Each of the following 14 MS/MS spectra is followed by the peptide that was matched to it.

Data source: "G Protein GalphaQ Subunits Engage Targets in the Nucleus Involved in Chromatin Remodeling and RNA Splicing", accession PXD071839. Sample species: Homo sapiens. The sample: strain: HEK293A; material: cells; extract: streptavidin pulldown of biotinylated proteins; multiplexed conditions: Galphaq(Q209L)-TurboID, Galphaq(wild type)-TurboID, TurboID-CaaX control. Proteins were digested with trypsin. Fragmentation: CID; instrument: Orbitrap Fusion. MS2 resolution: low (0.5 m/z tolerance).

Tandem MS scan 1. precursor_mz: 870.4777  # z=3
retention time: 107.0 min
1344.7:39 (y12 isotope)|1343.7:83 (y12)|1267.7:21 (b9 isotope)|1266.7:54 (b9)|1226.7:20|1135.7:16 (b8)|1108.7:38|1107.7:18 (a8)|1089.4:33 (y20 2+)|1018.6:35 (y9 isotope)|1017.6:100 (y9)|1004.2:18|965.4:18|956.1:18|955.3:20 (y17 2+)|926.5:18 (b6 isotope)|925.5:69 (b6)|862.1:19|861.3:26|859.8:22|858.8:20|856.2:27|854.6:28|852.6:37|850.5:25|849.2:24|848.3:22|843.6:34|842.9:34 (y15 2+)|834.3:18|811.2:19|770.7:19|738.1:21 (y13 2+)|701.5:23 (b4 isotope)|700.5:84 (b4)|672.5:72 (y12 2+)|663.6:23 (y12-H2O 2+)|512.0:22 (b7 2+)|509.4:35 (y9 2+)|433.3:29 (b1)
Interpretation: [+304.2071]-QPGLPQPLMPTQPPAHALQQR
Reliability: high
Explained intensity: 65% | Bond coverage: 7 of 20 | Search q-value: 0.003 | Protein: Histone-lysine N-methyltransferase 2D (KMT2D, O14686) | Observed mass: 2608.411 Da | Residues whose order the peaks leave open: P2-L4, P5-Q6, P10-Q12, P13-R21

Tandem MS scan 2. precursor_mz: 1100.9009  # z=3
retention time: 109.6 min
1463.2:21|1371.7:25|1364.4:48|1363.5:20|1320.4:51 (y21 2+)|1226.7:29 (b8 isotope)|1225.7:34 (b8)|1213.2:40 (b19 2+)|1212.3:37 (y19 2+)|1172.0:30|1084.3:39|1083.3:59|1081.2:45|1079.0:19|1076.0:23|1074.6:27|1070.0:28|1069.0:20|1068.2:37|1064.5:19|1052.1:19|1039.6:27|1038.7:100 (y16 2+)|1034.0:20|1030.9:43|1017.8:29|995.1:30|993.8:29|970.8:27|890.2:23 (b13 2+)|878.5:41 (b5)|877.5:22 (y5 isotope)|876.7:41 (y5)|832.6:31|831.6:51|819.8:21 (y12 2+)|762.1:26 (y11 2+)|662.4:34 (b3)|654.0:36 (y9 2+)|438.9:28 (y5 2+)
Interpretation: [+304.2071]-IEDSEPHIPLIDDTDAEDDAPTK[+304.2071]R
Reliability: high
Explained intensity: 42% | Bond coverage: 7 of 23 | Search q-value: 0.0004 | Protein: Plasma membrane calcium-transporting ATPase 1 (ATP2B1, P20020) | Observed mass: 3299.681 Da | Residues whose order the peaks leave open: I1-D3, S4-E5, P6-I8, P9-D12, T14-D15, A16-D19, A20-R24

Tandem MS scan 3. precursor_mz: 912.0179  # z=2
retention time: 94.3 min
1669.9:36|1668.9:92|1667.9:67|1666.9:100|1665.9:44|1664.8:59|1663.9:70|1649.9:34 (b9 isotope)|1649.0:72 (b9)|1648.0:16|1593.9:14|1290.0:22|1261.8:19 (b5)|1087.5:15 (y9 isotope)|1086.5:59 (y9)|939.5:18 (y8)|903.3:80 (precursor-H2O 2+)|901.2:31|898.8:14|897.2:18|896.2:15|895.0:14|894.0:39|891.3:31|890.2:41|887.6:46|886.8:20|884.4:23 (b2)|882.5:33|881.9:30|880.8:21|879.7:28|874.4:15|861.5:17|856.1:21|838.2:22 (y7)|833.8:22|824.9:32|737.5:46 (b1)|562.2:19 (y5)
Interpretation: [+304.2071]-K[+304.2071]FTYLGSQDR
Reliability: very high
Explained intensity: 29% | Bond coverage: 5 of 9 | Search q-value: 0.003 | Protein: Zinc finger CCCH-type antiviral protein 1 (ZC3HAV1, Q7Z2W4) | Observed mass: 1822.021 Da | Residues whose order the peaks leave open: Y4-L5, G6-D9

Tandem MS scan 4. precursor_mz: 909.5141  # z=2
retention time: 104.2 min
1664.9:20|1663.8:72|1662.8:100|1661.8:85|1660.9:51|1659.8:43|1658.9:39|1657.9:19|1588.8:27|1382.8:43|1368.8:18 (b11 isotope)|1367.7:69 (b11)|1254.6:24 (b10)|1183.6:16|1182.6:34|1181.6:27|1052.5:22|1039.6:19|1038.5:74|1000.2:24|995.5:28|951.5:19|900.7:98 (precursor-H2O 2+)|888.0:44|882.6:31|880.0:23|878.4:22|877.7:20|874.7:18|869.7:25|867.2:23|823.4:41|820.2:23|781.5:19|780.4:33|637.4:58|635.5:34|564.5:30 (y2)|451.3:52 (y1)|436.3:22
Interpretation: [+304.2071]-GFTGNTEGSVLK[+304.2071]
Reliability: high
Competing matches: [+304.2071]-FGFPEGSVELK[+304.2071] - very low
Another sequence also explains some of the peaks.
Explained intensity: 19% | Bond coverage: 2 of 11 | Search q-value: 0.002 | Protein: Very large A-kinase anchor protein (CRYBG3, Q68DQ2) | Observed mass: 1817.014 Da | Residues whose order the peaks leave open: G1-V10

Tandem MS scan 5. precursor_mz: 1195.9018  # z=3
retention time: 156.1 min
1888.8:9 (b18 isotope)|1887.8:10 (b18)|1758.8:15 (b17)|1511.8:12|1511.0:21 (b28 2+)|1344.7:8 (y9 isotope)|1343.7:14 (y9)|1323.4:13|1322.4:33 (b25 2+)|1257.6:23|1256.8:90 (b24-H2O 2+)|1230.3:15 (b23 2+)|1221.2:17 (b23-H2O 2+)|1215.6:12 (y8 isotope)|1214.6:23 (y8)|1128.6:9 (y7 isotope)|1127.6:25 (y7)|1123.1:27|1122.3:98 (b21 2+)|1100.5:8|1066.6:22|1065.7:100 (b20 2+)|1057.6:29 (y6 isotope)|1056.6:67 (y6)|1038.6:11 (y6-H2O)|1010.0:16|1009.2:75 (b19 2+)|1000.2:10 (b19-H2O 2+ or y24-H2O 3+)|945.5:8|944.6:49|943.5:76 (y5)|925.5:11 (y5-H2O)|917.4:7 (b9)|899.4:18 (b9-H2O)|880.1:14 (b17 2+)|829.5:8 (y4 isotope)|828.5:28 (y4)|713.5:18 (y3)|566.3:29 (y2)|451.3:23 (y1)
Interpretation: [+42.0106]-AAAEEGC[+57.0215]SVGAEADRELEELLESALDDFDK[+304.2071]
Reliability: high
Explained intensity: 84% | Bond coverage: 14 of 29 | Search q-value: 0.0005 | Protein: Peroxisomal biogenesis factor 19 (PEX19, P40855) | Observed mass: 3584.684 Da | Residues whose order the peaks leave open: A1-V9, G10-L17

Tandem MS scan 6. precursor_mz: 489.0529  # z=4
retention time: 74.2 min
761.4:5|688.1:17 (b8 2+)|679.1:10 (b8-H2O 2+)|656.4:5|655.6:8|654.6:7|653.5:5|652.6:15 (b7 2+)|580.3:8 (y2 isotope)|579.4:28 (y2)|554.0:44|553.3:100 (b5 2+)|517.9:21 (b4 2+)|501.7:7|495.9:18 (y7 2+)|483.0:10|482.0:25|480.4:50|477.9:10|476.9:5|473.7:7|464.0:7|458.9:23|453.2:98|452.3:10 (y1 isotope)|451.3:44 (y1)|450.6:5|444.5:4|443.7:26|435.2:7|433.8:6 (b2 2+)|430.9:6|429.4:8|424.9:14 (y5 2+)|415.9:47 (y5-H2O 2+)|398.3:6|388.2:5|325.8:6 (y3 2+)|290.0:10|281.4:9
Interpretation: [+304.2071]-EK[+304.2071]PAAPTAQK[+304.2071]
Reliability: very high
Explained intensity: 46% | Bond coverage: 7 of 9 | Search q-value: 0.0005 | Protein: Protein phosphatase 1 regulatory subunit 15B (PPP1R15B, Q5SWA1) | Observed mass: 1952.182 Da | Residues whose order the peaks leave open: E1-K2, P6-T7

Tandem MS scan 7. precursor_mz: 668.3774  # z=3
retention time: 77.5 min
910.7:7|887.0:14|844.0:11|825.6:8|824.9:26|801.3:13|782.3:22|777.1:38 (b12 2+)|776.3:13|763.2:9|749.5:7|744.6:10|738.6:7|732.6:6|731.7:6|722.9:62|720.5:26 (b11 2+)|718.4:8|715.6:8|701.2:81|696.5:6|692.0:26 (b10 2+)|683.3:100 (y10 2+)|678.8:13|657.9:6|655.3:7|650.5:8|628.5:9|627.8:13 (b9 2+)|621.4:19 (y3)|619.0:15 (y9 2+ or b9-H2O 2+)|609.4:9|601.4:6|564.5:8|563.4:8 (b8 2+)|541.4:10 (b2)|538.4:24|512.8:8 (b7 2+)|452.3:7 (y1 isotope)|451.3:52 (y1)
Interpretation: [+304.2071]-HVPEGAETEQGLK[+304.2071]
Reliability: very high
Explained intensity: 44% | Bond coverage: 8 of 12 | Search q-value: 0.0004 | Protein: Centrosomal protein of 290 kDa (CEP290, O15078) | Observed mass: 2002.110 Da | Residues whose order the peaks leave open: H1-V2, E4-E7

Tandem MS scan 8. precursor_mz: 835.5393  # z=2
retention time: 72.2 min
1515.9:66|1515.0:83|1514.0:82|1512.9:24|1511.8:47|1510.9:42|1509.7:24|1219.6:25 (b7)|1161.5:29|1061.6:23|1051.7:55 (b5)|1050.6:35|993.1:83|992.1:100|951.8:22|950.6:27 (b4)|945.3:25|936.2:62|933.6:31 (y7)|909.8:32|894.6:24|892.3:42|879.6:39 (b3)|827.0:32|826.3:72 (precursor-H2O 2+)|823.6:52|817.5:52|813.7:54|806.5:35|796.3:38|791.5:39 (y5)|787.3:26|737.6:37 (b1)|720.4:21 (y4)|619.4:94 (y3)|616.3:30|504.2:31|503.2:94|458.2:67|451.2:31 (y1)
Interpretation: [+304.2071]-K[+304.2071]AAATPAK[+304.2071]
Reliability: very high
Explained intensity: 26% | Bond coverage: 5 of 7 | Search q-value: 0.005 | Protein: Nucleolin (NCL, P19338) | Observed mass: 1669.064 Da | Residues whose order the peaks leave open: P6-A7

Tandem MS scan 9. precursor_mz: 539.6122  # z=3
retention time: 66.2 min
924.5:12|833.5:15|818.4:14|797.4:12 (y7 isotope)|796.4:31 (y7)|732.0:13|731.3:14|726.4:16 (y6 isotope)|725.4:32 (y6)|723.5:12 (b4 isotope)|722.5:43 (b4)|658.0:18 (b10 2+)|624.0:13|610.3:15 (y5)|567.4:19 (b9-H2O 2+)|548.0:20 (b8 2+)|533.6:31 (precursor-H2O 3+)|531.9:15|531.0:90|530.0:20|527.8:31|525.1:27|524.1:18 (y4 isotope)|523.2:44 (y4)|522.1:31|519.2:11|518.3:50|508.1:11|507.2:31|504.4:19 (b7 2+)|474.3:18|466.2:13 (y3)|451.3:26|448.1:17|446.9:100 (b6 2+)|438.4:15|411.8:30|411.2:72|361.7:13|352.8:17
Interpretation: [+304.2071]-STTQVADSGYQR
Reliability: very high
Explained intensity: 42% | Bond coverage: 7 of 11 | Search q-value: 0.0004 | Protein: Exocyst complex component 4 (EXOC4, Q96A65) | Observed mass: 1615.815 Da | Residues whose order the peaks leave open: S1-Q4, Q11-R12

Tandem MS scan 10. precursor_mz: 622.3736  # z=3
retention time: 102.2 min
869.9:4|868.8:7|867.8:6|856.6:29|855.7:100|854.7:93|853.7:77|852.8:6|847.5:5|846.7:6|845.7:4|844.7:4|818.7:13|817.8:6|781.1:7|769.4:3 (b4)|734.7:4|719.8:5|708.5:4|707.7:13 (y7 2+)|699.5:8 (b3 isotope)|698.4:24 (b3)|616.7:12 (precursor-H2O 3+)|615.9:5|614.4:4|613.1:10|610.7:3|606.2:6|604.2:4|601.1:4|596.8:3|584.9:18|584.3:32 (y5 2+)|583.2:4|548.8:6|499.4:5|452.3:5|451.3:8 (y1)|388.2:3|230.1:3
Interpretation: [+304.2071]-FMDAVNK[+304.2071]K[+304.2071]
Reliability: very high
Explained intensity: 18% | Bond coverage: 4 of 7 | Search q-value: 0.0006 | Protein: Histone-lysine N-methyltransferase SETDB1 (SETDB1, Q15047) | Observed mass: 1864.099 Da | Residues whose order the peaks leave open: M2-D3, V5-K7

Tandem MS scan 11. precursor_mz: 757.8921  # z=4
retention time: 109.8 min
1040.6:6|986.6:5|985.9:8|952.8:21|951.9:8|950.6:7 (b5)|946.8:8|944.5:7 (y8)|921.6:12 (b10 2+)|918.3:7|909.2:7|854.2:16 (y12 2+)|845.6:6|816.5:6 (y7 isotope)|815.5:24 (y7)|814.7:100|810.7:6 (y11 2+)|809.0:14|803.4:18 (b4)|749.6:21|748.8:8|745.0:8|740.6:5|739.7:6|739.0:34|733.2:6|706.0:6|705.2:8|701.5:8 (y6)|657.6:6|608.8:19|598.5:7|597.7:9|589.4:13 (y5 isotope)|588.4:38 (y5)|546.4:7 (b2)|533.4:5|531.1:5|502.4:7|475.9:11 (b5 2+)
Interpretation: [+304.2071]-LQEQFDEQSK[+304.2071]ENENIGDQLR
Reliability: very high
Explained intensity: 33% | Bond coverage: 10 of 19 | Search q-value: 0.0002 | Protein: Golgin subfamily B member 1 (GOLGB1, Q14789) | Observed mass: 3027.539 Da | Residues whose order the peaks leave open: L1-Q2, E3-Q4, D6-Q8, E11-N12, G16-R20

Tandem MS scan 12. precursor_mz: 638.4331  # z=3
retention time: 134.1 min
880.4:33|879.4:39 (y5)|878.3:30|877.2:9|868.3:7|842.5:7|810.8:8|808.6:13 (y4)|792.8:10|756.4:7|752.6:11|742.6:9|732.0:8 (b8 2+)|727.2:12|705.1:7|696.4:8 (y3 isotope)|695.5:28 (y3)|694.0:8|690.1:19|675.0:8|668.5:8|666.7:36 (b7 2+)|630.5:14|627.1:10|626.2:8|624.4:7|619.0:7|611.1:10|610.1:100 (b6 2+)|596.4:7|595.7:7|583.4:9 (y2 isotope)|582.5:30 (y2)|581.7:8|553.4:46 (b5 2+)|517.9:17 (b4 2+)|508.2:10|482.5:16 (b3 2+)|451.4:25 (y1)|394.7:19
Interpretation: [+304.2071]-K[+304.2071]ILAAIIMK[+304.2071]
Reliability: very high
Explained intensity: 56% | Bond coverage: 6 of 8 | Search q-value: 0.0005 | Protein: Double-stranded RNA-specific adenosine deaminase (ADAR, P55265) | Observed mass: 1912.277 Da | Residues whose order the peaks leave open: K1-L3

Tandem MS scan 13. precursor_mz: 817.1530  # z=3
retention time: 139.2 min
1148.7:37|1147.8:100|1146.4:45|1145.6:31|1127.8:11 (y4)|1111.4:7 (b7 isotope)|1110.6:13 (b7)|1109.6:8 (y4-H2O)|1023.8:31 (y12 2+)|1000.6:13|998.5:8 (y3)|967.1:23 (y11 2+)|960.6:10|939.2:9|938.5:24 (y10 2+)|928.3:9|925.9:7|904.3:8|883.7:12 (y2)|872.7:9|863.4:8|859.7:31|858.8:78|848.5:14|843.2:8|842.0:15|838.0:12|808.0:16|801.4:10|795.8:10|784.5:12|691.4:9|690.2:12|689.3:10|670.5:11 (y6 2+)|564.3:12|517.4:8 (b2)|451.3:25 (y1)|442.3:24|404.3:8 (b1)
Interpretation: [+304.2071]-VIGPFYEIVEDK[+304.2071]K[+304.2071]
Reliability: very high
Explained intensity: 25% | Bond coverage: 8 of 12 | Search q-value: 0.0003 | Protein: Acyl-CoA-binding domain-containing protein 5 (ACBD5, Q5T8D3) | Observed mass: 2448.437 Da | Residues whose order the peaks leave open: P4-E7, I8-V9

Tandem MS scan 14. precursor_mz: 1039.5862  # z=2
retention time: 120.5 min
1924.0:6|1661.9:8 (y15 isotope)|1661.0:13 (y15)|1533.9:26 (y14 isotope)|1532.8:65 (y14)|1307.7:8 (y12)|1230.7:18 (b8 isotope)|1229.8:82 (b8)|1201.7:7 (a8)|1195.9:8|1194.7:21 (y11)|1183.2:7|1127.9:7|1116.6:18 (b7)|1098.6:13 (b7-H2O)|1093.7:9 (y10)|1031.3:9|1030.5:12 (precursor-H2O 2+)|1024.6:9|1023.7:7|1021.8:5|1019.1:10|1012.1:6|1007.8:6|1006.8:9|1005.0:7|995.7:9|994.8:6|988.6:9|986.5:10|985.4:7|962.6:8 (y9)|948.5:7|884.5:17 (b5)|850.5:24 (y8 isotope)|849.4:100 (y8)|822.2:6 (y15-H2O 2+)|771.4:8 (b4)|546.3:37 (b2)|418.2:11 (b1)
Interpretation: [+304.2071]-LQPQITMIPPSAQPPR
Reliability: high
Explained intensity: 78% | Bond coverage: 7 of 15 | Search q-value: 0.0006 | Protein: Eukaryotic translation initiation factor 4 gamma 2 (EIF4G2, P78344) | Observed mass: 2077.158 Da | Residues whose order the peaks leave open: P3-Q4, P9-R16